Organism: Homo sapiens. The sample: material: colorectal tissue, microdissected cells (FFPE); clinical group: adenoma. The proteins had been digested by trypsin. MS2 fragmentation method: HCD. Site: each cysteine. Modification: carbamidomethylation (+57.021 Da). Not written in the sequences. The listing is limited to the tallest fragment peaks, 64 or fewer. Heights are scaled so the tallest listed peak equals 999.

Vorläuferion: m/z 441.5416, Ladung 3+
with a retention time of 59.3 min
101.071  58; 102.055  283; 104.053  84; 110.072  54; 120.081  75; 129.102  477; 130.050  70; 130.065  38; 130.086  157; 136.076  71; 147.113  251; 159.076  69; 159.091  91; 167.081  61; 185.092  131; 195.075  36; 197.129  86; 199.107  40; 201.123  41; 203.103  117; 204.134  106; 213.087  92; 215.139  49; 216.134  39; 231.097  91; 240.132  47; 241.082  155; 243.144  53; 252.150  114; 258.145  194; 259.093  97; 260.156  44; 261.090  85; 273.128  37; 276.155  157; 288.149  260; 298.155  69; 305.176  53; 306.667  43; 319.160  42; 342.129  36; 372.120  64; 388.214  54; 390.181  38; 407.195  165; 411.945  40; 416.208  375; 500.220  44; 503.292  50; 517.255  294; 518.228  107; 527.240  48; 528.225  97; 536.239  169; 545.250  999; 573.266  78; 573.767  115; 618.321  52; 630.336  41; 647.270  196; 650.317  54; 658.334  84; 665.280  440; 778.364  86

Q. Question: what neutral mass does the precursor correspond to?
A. Evaluating 3 × (m/z − 1.00728) gives 1321.603 Da.

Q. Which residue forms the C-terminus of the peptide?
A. K, lysine.

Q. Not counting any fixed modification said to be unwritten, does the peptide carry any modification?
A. Negative.

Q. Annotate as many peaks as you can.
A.
  147.113 y1
  276.155 y2
  407.195 y3
  536.239 y4
  665.280 y5
  778.364 y6
  288.149 b2
  416.208 b3
  545.250 b4
  273.128 b4++
  658.334 b5
  129.102 y1-H2O
  130.086 y1-NH3
  258.145 y2-H2O
  518.228 y4-H2O
  647.270 y5-H2O
  527.240 b4-H2O
  528.225 b4-NH3
  260.156 a2
  388.214 a3
  517.255 a4
  630.336 a5
  231.097 internal-EE-CO
  241.082 internal-EE-H2O
  259.093 internal-EE
  261.090 internal-EM
  101.071 immonium Q
  102.055 immonium E
  104.053 immonium M

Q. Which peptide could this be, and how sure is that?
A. RMQEIEEMEK
Est. probability: 99%

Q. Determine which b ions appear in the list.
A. b2, b3, b4 and b5.